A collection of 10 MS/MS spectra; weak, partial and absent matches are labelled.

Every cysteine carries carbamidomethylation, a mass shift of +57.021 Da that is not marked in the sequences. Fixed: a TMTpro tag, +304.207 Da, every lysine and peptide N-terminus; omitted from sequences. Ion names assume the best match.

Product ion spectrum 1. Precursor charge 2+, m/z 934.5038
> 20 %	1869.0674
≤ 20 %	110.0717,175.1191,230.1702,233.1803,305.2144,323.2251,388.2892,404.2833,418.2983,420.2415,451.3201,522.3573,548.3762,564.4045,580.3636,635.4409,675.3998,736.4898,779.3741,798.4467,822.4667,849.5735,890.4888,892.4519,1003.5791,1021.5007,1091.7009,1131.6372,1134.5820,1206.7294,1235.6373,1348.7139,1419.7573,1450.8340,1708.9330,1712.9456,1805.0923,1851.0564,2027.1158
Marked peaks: no ion series assigned
First choice: no confident match

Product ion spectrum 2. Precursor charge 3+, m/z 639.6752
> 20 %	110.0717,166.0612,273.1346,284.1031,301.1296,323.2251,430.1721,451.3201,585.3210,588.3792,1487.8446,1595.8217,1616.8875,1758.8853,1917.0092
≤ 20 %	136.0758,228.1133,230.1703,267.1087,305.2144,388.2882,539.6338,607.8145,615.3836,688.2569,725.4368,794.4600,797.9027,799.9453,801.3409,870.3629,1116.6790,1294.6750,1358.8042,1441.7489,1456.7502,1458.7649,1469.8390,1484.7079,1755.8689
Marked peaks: no ion series assigned
First choice: no reliable match

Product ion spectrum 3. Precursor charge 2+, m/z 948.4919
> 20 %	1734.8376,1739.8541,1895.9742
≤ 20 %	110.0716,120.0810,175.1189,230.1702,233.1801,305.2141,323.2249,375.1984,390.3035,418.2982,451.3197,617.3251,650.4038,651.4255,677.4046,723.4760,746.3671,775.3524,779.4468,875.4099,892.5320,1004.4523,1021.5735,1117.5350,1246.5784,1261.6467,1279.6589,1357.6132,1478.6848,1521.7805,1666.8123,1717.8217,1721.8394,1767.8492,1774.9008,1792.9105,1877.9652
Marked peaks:
| m/z | ion |
|---|---|
| 120.08 | imm. F |
| 175.12 | y1 |
| 305.21 | intact tag |
| 375.20 | y3 |
| 390.30 | a1 |
| 418.30 | b1 |
| 1478.68 | y12 |
| 1521.78 | b10 |
| 1895.97 | prec |
First choice: LQDLEERDAFAER
Certainty: very low, 35%
Other candidates: none in contention

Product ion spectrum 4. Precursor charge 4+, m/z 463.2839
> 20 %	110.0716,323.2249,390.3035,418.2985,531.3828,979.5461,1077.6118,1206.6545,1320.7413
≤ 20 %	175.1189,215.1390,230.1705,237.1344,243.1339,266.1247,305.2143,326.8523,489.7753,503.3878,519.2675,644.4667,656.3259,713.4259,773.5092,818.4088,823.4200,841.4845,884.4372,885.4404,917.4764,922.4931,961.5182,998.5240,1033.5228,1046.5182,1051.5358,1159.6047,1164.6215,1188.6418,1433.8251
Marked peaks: no ion series assigned
First choice: not identified

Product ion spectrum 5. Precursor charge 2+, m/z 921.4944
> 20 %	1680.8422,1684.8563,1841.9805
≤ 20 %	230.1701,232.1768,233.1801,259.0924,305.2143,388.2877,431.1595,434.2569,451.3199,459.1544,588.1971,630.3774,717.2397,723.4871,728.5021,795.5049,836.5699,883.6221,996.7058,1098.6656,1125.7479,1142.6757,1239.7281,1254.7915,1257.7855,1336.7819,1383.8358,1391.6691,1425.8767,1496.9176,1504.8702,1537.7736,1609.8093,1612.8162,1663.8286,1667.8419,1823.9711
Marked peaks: no ion series assigned
First choice: no confident match

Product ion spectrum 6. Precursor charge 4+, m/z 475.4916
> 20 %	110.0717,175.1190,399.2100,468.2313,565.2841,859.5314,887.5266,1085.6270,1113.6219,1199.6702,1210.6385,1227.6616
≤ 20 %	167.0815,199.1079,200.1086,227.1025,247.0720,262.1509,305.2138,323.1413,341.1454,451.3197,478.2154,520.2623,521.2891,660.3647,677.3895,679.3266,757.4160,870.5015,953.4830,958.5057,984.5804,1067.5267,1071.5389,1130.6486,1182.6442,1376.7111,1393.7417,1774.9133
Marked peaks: no ion series assigned
First choice: unidentified

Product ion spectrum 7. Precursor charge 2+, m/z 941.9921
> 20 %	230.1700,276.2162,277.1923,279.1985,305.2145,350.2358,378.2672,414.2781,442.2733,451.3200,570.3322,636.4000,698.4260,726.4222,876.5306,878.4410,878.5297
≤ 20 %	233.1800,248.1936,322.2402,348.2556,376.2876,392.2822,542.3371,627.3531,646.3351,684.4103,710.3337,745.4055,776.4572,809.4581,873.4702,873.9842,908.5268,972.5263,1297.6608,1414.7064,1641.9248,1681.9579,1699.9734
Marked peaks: no ion series assigned
First choice: unassigned

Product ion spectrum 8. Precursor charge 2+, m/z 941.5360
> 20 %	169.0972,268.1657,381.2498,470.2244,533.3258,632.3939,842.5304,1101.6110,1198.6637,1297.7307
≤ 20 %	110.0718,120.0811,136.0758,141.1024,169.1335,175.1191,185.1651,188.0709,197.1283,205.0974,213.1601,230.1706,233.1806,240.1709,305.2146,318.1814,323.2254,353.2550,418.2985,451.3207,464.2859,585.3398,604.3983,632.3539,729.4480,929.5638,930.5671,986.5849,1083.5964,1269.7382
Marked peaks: no ion series assigned
First choice: unknown

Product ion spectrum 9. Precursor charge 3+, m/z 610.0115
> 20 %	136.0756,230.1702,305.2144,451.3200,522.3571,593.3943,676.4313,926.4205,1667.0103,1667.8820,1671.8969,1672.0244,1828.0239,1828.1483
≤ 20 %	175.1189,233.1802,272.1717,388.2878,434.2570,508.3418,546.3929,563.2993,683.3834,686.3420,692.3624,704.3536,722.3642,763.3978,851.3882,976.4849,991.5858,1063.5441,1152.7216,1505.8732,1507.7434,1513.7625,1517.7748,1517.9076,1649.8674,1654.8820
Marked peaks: no ion series assigned
First choice: not identified

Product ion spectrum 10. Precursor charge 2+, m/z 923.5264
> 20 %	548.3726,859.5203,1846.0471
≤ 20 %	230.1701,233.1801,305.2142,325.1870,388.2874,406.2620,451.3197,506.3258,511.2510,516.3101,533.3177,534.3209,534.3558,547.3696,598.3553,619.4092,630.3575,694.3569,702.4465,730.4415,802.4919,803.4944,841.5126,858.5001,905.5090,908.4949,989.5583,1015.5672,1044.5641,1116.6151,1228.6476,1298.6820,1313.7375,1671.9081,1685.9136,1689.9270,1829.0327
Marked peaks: no ion series assigned
First choice: unassigned

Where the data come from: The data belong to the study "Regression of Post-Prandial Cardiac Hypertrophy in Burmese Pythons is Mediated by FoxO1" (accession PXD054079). Taxonomy: Python bivittatus. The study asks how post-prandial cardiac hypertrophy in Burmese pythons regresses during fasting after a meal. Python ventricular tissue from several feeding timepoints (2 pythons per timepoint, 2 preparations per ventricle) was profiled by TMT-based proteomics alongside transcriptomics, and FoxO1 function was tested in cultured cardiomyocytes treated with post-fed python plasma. Digestion protease: trypsin. The data come from Q Exactive HF-X. Processing: isotope clusters collapsed and converted to charge 1; other peaks left as measured.